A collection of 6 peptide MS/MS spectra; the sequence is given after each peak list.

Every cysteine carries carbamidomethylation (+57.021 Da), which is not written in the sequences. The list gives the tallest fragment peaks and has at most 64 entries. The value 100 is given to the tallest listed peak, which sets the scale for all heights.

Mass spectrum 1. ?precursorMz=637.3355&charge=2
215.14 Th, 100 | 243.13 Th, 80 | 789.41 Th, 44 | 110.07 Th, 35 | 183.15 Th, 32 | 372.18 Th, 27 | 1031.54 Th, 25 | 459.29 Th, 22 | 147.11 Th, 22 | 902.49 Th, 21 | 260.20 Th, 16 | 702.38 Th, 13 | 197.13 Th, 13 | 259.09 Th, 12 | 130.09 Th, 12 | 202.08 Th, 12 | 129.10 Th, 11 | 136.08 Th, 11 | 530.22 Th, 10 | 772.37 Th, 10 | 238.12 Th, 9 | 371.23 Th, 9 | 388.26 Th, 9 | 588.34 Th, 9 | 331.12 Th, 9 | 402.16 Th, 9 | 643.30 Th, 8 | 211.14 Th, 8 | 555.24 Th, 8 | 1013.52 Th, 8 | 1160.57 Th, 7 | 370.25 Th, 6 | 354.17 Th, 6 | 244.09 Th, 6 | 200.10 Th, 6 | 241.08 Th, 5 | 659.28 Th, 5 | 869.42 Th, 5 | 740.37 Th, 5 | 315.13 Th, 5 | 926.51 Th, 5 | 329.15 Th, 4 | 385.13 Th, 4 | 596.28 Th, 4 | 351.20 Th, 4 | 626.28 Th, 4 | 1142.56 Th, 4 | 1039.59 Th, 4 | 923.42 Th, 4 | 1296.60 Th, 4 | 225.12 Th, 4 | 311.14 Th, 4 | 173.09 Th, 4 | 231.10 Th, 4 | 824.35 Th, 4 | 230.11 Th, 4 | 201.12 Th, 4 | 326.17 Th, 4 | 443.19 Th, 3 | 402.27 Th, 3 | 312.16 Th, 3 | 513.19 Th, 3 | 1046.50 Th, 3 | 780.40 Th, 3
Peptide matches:
#1 LEELSNEAQIK (confidence 99%)
Formula: C54H92N14O21; Protein's organism: Spodoptera frugiperda; Observed mass: 1272.656 Da
Matched peaks: 215.14 (a2) | 243.13 (b2) | 789.41 (y7) | 372.18 (b3) | 1031.54 (y9) | 459.29 (y4) | 147.11 (y1) | 902.49 (y8) | 260.20 (y2) | 702.38 (y6) | 259.09 (internal EE) | 130.09 (y1-17) | 202.08 (internal SN) | 129.10 (y1-18) | 371.23 (y3-17) | 388.26 (y3) | 588.34 (y5) | 331.12 (internal SNE) | 402.16 (internal SNEA) | 1013.52 (y9-18) | 1160.57 (y10) | 370.25 (y3-18) | 354.17 (b3-18) | 244.09 (internal NE) | 200.10 (internal AQ) | 241.08 (internal EE-18) | 315.13 (internal NEA) | 329.15 (internal EAQ) | 225.12 (b2-18) | 311.14 (internal EAQ-18) | 231.10 (internal EE-28) | 201.12 (internal LS) | 443.19 (internal NEAQ)

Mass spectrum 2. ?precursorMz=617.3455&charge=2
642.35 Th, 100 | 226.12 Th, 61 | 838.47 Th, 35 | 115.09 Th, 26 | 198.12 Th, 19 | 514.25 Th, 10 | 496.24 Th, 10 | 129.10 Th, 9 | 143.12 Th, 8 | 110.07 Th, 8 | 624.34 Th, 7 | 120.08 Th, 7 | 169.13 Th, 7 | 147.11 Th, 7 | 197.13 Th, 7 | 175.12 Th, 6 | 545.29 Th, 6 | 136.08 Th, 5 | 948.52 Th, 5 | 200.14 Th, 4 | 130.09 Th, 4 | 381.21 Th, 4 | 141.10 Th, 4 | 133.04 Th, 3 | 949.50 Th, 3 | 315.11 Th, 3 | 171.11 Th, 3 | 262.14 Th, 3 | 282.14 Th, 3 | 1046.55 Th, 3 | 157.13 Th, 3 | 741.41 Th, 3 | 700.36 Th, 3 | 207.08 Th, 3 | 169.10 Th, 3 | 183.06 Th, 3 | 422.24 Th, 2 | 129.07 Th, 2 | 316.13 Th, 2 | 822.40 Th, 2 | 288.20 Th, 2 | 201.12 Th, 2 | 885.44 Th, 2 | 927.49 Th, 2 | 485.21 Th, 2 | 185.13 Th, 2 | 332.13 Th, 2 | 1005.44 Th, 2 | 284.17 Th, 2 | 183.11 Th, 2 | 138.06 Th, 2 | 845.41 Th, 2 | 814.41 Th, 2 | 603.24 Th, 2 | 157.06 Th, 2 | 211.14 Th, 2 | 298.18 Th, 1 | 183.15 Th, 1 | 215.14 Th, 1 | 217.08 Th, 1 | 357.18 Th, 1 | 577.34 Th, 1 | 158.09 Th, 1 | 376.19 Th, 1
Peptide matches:
#1 GLPQPVPPSVDK (confidence 99%)
Formula: C56H92N14O17; Protein's organism: Spodoptera frugiperda; Observed mass: 1232.676 Da
Matched peaks: 642.35 (y6) | 226.12 (internal PQ) | 838.47 (y8) | 198.12 (internal PQ-28) | 496.24 (internal PPSVD) | 129.10 (y1-18) | 143.12 (a2) | 624.34 (y6-18) | 169.13 (internal PV-28) | 147.11 (y1) | 197.13 (internal PV) | 545.29 (y5) | 948.52 (y9-18) | 130.09 (y1-17) | 381.21 (internal VPPS) | 949.50 (y9-17) | 171.11 (b2) | 262.14 (y2) | 282.14 (internal PPS) | 1046.55 (y10-17) | 741.41 (y7) | 422.24 (internal PQPV) | 211.14 (internal LP) | 183.15 (internal LP-28) | 577.34 (internal PVPPSV)

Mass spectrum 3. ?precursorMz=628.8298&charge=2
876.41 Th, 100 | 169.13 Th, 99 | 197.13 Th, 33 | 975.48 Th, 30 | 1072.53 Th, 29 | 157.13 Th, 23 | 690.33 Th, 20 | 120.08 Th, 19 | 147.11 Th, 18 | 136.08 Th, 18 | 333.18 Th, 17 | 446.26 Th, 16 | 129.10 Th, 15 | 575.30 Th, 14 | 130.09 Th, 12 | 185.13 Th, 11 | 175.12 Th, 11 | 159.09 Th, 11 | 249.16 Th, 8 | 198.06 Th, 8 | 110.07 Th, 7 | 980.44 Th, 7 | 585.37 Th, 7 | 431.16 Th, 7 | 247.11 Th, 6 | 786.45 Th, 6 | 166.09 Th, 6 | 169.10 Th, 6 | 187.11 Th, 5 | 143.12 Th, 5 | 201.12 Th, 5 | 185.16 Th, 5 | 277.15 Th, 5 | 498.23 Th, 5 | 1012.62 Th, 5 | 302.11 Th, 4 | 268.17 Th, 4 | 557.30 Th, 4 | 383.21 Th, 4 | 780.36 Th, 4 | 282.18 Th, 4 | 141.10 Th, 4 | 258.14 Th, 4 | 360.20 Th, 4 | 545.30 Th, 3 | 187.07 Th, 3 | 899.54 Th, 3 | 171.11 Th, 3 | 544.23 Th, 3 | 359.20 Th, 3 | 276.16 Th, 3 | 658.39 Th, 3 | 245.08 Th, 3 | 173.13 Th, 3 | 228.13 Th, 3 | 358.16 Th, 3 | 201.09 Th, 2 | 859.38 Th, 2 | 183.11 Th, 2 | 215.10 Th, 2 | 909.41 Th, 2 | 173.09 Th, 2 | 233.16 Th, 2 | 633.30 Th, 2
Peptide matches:
#1 LAPVWDELGEK (confidence 99%)
Formula: C58H89N13O18; Protein's organism: Spodoptera frugiperda; Observed mass: 1255.645 Da
Matched peaks: 876.41 (y7) | 169.13 (internal PV-28) | 197.13 (internal PV) | 975.48 (y8) | 1072.53 (y9) | 157.13 (a2) | 690.33 (y6) | 147.11 (y1) | 333.18 (y3) | 446.26 (y4) | 129.10 (y1-18) | 575.30 (y5) | 130.09 (y1-17) | 185.13 (b2) | 159.09 (imm(W)) | 431.16 (internal WDE) | 169.10 (internal AP) | 143.12 (internal LG-28) | 498.23 (internal PVWD) | 302.11 (internal WD) | 268.17 (internal APV) | 557.30 (y5-18) | 383.21 (internal PVW) | 282.18 (b3) | 141.10 (internal AP-28) | 258.14 (y2-18) | 187.07 (internal GE) | 171.11 (internal LG) | 276.16 (y2) | 245.08 (internal DE) | 358.16 (internal DEL) | 859.38 (y7-17)

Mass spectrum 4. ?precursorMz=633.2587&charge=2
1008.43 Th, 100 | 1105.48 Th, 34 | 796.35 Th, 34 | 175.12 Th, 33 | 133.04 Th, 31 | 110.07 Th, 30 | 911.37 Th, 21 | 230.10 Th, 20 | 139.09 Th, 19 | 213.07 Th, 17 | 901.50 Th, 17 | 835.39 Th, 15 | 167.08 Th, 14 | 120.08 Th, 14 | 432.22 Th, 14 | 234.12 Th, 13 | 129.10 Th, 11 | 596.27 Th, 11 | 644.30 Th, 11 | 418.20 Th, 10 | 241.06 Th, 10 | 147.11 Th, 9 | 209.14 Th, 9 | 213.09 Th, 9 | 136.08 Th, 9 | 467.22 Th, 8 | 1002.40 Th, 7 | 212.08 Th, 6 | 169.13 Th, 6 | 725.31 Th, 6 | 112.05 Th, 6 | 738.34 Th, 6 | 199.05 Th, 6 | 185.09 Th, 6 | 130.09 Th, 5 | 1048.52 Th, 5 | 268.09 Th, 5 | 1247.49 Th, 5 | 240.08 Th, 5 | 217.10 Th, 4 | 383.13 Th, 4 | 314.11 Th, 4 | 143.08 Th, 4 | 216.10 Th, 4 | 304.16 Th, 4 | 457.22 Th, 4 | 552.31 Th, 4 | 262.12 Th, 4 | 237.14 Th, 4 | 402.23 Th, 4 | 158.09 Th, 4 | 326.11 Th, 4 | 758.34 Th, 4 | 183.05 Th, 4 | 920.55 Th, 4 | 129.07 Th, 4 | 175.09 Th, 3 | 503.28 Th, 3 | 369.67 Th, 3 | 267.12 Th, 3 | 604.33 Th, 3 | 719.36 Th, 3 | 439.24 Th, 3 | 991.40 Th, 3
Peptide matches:
#1 CPPDAEEYER (confidence 99%)
Formula: C52H76N14O21S; Observed mass: 1264.503 Da
Matched peaks: 1008.43 (y8) | 1105.48 (y9) | 796.35 (y6) | 175.12 (y1) | 133.04 (a1) | 911.37 (y7) | 230.10 (a2) | 596.27 (y4) | 213.09 (internal PD) | 136.08 (imm(Y)) | 467.22 (y3) | 725.31 (y5) | 185.09 (internal PD-28) | 240.08 (b2-18) | 304.16 (y2) | 158.09 (y1-17) | 991.40 (y8-17)

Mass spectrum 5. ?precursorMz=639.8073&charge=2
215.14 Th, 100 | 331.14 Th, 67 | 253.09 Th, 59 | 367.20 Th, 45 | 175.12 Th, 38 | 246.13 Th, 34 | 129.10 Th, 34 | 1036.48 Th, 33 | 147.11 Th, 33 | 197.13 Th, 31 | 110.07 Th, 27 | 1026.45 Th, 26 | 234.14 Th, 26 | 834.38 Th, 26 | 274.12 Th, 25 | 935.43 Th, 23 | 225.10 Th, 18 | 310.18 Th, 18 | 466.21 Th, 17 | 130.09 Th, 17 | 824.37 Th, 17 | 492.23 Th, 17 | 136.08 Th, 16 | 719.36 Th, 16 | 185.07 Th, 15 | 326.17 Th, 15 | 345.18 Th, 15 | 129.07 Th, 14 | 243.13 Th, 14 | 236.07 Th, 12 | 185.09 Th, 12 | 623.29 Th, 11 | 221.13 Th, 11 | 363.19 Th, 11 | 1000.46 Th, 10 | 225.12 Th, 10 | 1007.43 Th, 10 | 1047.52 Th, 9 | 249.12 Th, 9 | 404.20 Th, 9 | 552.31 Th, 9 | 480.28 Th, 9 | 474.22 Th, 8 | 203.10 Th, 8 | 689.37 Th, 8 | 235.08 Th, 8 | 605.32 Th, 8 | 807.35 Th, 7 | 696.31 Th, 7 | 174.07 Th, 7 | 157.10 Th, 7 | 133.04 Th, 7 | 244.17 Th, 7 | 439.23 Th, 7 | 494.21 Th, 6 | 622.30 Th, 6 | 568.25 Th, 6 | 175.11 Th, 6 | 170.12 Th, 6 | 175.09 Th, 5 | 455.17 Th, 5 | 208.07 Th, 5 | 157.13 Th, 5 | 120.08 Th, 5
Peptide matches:
#1 EITTDNLEESK (confidence 99%)
Formula: C52H87N13O24; Observed mass: 1277.600 Da
Matched peaks: 215.14 (a2) | 129.10 (y1-18) | 1036.48 (y9) | 147.11 (y1) | 234.14 (y2) | 834.38 (y7) | 935.43 (y8) | 130.09 (y1-17) | 492.23 (y4) | 719.36 (y6) | 326.17 (b3-18) | 345.18 (y3-18) | 243.13 (b2) | 363.19 (y3) | 225.12 (b2-18) | 474.22 (y4-18) | 605.32 (y5)

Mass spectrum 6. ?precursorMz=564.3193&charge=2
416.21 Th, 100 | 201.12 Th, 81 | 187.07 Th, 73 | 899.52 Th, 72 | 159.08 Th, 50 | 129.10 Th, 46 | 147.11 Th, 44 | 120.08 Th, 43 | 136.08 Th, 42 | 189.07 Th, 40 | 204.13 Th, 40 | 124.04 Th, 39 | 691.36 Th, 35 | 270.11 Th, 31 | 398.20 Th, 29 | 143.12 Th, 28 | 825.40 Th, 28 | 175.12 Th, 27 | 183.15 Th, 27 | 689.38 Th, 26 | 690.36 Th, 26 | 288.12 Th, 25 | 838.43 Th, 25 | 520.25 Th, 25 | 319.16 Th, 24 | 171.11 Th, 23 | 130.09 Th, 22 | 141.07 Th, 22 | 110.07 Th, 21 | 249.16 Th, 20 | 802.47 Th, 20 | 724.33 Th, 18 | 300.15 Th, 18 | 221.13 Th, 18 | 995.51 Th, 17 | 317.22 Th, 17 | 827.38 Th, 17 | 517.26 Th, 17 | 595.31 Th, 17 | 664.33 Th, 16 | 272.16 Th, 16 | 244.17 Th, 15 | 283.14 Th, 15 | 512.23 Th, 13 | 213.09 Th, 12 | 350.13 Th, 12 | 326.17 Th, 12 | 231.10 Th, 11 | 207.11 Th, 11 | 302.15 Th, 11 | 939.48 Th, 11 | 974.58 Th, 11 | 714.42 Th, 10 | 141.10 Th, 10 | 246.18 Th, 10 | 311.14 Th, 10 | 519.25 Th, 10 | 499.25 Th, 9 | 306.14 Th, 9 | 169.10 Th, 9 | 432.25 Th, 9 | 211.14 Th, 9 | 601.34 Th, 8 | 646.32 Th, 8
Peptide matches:
#1 DIPLDDALKK (confidence 90%)
Formula: C50H86N12O17; Observed mass: 1126.624 Da
Matched peaks: 201.12 (a2) | 899.52 (y8) | 129.10 (y1-18) | 147.11 (y1) | 689.38 (y6) | 130.09 (y1-17) | 802.47 (y7) | 326.17 (b3)

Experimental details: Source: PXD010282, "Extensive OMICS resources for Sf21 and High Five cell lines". Species in the dataset: Spodoptera frugiperda and Trichoplusia ni. Peptides were produced with trypsin as the protease. Peaks come from MaxQuant's processed lists, in which most multiply charged fragments are given as 1+.